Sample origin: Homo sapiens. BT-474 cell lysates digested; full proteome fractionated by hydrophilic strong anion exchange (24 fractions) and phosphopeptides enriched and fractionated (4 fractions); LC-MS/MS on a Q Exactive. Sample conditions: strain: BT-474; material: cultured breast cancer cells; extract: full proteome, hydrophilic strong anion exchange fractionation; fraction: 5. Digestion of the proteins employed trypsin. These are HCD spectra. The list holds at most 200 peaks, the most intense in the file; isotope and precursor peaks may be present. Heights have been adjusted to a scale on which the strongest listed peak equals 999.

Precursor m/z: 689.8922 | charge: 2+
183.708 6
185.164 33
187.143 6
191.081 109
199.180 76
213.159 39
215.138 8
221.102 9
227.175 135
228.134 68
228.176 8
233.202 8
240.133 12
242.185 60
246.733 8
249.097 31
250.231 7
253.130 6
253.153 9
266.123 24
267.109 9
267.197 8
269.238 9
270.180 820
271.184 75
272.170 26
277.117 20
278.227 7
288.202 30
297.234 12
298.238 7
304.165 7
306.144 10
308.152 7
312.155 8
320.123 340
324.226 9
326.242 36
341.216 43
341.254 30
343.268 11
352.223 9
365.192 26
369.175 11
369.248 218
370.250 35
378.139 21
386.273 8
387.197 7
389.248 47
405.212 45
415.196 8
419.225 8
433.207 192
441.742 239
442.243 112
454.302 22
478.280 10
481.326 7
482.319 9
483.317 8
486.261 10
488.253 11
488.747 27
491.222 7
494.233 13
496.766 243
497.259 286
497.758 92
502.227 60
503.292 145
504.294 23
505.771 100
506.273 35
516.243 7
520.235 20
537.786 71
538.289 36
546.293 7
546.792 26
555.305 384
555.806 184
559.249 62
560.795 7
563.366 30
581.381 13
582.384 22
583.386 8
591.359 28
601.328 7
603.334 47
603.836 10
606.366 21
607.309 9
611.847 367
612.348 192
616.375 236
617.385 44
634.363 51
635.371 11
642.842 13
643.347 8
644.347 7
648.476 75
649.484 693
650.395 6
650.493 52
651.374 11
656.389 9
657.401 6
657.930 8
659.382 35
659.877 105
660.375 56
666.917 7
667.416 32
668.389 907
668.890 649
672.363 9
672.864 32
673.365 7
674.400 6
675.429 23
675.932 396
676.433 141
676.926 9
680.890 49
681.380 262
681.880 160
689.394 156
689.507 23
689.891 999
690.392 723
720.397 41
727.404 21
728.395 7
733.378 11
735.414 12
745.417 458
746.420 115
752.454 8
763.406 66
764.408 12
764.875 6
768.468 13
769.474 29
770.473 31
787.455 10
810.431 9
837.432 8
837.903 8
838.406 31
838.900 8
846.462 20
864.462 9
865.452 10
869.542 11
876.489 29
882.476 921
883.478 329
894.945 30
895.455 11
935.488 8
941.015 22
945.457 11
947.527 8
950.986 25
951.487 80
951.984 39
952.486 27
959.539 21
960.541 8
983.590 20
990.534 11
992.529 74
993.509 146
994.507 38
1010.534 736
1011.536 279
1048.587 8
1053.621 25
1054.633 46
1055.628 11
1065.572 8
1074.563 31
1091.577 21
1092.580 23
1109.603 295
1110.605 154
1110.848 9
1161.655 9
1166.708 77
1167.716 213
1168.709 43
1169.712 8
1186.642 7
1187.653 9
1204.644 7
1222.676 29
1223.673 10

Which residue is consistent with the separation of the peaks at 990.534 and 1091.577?
Taking the difference yields 101.043, in agreement with threonine (T), residue mass 101.048.

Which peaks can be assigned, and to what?
y2 = 288.202; y3 = 389.248; y4 = 503.292; y5 = 616.375; y6 = 745.417; y7 = 882.476; y7 2+ = 441.742; y8 = 1010.534; y8 2+ = 505.771; y9 = 1109.603; y9 2+ = 555.305; y10 = 1222.676; y10 2+ = 611.847; b2 = 270.180; b3 = 369.248; b5 = 634.363; b6 = 763.406; b7 = 876.489; b8 = 990.534; b9 = 1091.577; b9 2+ = 546.293; y4-NH3 = 486.261; y6-H2O = 727.404; y6-NH3 = 728.395; y7-H2O = 864.462; y7-NH3 = 865.452; y8-H2O = 992.529; y8-NH3 = 993.509; y8-H2O 2+ = 496.766; y8-NH3 2+ = 497.259; y9-NH3 = 1092.580; y9-NH3 2+ = 546.792; y10-NH3 2+ = 603.334; b9-NH3 = 1074.563; b9-NH3 2+ = 537.786; b10-H2O = 1186.642; a2 = 242.185; a3 = 341.254; a5 = 606.366; a6 = 735.414; precursor-H2O 2+ = 680.890; precursor-NH3 2+ = 681.380; precursor 2+ = 689.891; int(LV-CO) = 185.164; int(TL-CO) = 187.143; int(LV) = 213.159; int(TL) = 215.138; int(VQ) = 228.134; int(HE-H2O) = 249.097; int(QH) = 266.123; int(HE) = 267.109; int(LVQ) = 341.216; int(VQH) = 365.192; int(VQHE) = 494.233; b2 iso1 = 271.184; b3 iso1 = 370.250; y7 2+ iso1 = 442.243; y8-NH3 2+ iso1 = 497.758; y4 iso1 = 504.294; y8 2+ iso1 = 506.273; b9-NH3 2+ iso1 = 538.289; y9 2+ iso1 = 555.806; y10-NH3 2+ iso1 = 603.836; y10 2+ iso1 = 612.348; b5 iso1 = 635.371; precursor-NH3 2+ iso1 = 681.880; precursor 2+ iso1 = 690.392; y6 iso1 = 746.420; b6 iso1 = 764.408; y7 iso1 = 883.478; y8-NH3 iso1 = 994.507; y8 iso1 = 1011.536; y9 iso1 = 1110.605; b10-H2O iso1 = 1187.653; y10 iso1 = 1223.673

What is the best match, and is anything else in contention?
[+43.0058]-LLVQHEINTLR
Chance of being right: 0.99

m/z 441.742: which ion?
That's y7 2+ at m/z 441.742, in other words the last 7 residues (HEINTLR), charge 2+.